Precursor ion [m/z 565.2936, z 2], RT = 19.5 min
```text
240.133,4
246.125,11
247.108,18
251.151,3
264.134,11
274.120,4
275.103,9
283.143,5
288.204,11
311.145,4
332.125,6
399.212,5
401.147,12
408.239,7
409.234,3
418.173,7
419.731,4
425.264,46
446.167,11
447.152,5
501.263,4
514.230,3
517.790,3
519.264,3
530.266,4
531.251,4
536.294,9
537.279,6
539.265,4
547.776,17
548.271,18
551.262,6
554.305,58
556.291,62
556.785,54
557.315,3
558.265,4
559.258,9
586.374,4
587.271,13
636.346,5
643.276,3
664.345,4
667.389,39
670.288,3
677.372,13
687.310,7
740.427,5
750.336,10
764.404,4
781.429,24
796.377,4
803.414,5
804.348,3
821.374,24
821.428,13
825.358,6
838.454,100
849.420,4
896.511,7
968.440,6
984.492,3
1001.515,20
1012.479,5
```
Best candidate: not identified

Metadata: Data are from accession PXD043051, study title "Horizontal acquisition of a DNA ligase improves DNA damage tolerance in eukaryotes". Sample source (organism): Adineta vaga. Protease: trypsin. Spectrometer: timsTOF Pro.